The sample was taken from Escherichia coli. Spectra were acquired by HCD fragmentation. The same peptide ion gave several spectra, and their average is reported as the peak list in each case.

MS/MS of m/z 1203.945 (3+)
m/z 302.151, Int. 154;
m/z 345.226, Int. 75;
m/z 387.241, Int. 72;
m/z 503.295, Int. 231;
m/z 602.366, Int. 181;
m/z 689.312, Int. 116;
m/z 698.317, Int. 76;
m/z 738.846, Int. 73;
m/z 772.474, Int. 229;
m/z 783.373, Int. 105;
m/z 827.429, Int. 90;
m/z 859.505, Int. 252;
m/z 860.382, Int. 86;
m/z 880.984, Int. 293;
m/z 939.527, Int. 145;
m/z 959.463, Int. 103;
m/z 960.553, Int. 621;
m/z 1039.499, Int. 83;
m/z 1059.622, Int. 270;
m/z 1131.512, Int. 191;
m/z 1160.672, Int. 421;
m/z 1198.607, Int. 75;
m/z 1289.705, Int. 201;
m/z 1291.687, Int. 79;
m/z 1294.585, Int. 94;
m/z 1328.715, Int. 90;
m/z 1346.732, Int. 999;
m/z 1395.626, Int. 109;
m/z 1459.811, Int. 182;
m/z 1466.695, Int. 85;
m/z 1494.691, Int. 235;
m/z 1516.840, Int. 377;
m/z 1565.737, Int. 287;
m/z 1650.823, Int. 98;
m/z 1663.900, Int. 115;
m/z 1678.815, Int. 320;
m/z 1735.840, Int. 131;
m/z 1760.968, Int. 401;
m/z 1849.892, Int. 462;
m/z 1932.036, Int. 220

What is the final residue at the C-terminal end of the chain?
R, that is, arginine.

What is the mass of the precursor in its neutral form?
3608.813 Da, which is the difference m/z − 1.00728 multiplied by 3.

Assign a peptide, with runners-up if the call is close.
MADSDALRVGDYTVAIGNPFGLGETVTSGIVSALGR
Confidence: 0.99

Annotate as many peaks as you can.
345.226 y3
503.295 y5
602.366 y6
772.474 y8
859.505 y9
960.553 y10
1059.622 y11
1160.672 y12
1289.705 y13
1346.732 y14
1459.811 y15
1516.840 y16
1663.900 y17
1760.968 y18
880.984 y18 2+
1932.036 y20
959.463 b9
1131.512 b11
1294.585 b12
1395.626 b13
698.317 b13 2+
1494.691 b14
1565.737 b15
783.373 b15 2+
1678.815 b16
1735.840 b17
1849.892 b18
1328.715 y14-H2O
689.312 b13-H2O 2+
738.846 b14-H2O 2+
1466.695 a14
1650.823 a16
302.151 int PFG

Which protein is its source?
Periplasmic serine endoprotease DegP (degP, P0C0V0), residues 178 to 213.

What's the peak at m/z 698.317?
For m/z 698.317, the assignment is b13 2+: the first 13 residues (MADSDALRVGDYT), charge 2+.

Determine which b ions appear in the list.
b9, b11, b12, b13, b14, b15, b16, b17 and b18.

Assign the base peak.
That peak, m/z 1346.732, is y14: the last 14 residues (GETVTSGIVSALGR), charge 1+.